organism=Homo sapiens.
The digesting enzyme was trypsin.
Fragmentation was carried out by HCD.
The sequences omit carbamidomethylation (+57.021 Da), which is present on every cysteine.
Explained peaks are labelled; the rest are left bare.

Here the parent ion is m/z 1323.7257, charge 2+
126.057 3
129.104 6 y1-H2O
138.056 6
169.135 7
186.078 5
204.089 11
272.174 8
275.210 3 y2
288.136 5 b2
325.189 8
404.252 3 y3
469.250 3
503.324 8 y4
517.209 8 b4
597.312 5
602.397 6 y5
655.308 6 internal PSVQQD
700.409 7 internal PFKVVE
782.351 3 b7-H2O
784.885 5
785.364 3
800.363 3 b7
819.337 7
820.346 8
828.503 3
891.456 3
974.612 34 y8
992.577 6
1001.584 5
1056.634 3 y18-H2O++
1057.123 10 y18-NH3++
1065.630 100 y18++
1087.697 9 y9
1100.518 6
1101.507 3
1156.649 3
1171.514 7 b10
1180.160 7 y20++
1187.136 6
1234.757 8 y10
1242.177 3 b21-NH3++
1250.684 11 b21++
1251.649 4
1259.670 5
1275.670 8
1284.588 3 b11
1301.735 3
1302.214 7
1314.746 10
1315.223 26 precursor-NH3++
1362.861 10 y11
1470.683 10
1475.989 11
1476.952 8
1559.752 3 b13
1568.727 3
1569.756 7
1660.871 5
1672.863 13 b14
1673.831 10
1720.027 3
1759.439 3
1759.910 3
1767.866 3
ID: TWNDPSVQQDIKFLPFKVVEKK (prob. 0.99)
Chemical formula: C124H192N30O34
Mass error: +5.7 ppm
Share of listed intensity explained: 58%
Cleavages seen: 13 of 21
Residues whose order the peaks leave open: T1-W2, N3-D4, P5-V7, Q8-D10, P15-K17